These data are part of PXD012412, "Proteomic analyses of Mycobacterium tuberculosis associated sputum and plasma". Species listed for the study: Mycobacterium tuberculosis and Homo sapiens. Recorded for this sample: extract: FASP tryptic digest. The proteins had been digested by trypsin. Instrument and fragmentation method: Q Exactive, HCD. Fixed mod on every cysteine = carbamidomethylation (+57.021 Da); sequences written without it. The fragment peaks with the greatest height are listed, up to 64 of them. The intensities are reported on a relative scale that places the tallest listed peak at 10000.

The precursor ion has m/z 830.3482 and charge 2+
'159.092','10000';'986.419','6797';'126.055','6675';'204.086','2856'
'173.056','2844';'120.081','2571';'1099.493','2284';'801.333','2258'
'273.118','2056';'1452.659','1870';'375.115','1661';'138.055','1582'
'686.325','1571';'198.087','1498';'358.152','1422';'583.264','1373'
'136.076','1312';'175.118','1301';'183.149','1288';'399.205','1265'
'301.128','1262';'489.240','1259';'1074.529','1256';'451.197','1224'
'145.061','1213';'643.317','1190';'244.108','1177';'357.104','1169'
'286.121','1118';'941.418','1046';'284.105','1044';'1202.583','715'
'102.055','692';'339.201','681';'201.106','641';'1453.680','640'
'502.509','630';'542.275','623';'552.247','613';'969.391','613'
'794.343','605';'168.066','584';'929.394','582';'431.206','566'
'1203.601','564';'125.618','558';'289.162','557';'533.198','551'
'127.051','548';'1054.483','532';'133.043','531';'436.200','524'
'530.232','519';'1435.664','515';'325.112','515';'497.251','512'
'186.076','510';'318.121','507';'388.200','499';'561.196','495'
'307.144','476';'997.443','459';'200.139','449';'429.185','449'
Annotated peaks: 175.118 is y1, 436.200 is y3, 583.264 is y4, 801.333 is y6, 929.394 is y7, 986.419 is y8, 1099.493 is y9, 173.056 is b1, 375.115 is b3, 561.196 is b4, 318.121 is y2-NH3, 969.391 is y8-NH3, 357.104 is b3-H2O, 145.061 is a1, 533.198 is a4, 273.118 is internal-GQS, 102.055 is Imm-E, 120.081 is Imm-F, 133.043 is Imm-C(cam), 159.092 is Imm-W
Top candidate: (+43.01)-ESDWLGQSMFTCR
Certainty: highly likely
Molecular formula: C69H102N20O24S2
Calculated mass: 1658.6817 Da
Share of listed intensity explained: 47%
Backbone bonds with an ion: 9 of 12
Protein: Immunoglobulin heavy constant mu (IGHM, P01871)
Species: Homo sapiens
Precursor neutral mass: 1658.682 Da